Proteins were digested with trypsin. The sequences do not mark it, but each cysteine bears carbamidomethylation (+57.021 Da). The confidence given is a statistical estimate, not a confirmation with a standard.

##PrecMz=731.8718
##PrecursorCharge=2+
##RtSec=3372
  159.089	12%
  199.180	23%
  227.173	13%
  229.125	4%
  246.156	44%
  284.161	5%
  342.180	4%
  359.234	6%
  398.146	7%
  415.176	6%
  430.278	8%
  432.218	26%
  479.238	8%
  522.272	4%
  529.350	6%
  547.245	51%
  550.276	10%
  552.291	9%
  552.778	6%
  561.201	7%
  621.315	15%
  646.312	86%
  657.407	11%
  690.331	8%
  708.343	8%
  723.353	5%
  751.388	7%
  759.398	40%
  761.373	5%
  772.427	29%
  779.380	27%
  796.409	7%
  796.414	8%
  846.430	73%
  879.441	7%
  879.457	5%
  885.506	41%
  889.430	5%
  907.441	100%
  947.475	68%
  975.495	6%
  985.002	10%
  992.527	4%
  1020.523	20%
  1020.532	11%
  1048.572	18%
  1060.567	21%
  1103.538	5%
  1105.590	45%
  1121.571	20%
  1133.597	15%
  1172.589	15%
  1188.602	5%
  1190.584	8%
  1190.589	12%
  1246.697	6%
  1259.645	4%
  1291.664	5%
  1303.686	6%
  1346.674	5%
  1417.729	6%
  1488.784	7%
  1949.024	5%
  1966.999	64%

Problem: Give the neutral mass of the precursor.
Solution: Subtract 1.00728 from the m/z and multiply the result by 2: 1461.729 Da.

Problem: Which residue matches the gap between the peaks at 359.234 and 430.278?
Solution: The match is alanine (A): gap 71.044, residue mass 71.037.

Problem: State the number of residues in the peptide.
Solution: Number of residues: 13.

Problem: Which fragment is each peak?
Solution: 359.234 is y3 +ALR; 430.278 is y4 +A; 529.350 is y5 +V; 657.407 is y6 +Q; 772.427 is y7 +D; 885.506 is y8 +L; 1048.572 is y9 +Y; 1105.590 is y10 +G; 1291.664 is y11 +W; 415.176 is b4; 398.146 is b4-NH3; 561.201 is b5-NH3; 723.353 is precursor-NH3(2+); 159.089 is imm. W

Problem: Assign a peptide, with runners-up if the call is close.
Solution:
  GNWGYLDQVAALR 98%

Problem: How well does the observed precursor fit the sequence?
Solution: By calculation the m/z is 731.8755, which means an error of -5.1 ppm.

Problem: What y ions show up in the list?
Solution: y3, y4, y5, y6, y7, y8, y9, y10 and y11.

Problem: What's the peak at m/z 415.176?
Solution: The signal at m/z 415.176 is annotated b4: the first 4 residues (GNWG), charge 1+.